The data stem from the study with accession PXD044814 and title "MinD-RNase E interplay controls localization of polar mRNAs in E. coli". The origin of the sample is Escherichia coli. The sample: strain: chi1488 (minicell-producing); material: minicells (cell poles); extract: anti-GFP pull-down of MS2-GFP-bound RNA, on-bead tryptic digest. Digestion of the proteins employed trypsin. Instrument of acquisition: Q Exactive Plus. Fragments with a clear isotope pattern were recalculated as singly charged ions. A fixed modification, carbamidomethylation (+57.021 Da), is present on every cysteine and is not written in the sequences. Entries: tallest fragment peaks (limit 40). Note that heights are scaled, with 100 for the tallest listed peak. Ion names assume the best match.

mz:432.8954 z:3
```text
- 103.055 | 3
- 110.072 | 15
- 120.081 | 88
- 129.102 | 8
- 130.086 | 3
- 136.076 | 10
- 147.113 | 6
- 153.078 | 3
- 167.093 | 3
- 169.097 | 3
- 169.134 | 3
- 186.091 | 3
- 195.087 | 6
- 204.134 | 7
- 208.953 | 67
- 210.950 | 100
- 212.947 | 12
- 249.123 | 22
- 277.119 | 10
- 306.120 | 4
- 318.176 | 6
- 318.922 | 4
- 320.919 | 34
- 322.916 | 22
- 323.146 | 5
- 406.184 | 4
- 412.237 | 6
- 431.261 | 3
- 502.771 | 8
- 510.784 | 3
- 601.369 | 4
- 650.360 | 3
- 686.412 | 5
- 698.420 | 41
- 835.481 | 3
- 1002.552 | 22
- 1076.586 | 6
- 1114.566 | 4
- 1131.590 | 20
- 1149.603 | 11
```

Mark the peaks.
110.072 immonium H; 120.081 immonium F; 129.102 y1-H2O; 130.086 y1-NH3; 147.113 y1; 167.093 int. GH-CO; 195.087 int. GH; 204.134 y2; 249.123 a2; 277.119 b2; 318.176 y3; 323.146 int. QGH; 431.261 y4; 510.784 y10 2+; 601.369 y6; 698.420 y7; 835.481 y8; 1131.590 y11-H2O; 1149.603 y11

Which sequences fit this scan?
1) FEQGHPVALNGK [secure]

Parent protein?
Argininosuccinate synthase (argG, Q8X9M0), residues 241 to 252.

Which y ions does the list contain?
y1, y2, y3, y4, y6, y7, y8, y10 and y11.

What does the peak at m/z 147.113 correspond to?
m/z 147.113 is labelled y1, which refers to the last residue (K), charge 1+.

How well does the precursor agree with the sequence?
Calculated m/z 432.8947 implies an error of +1.6 ppm.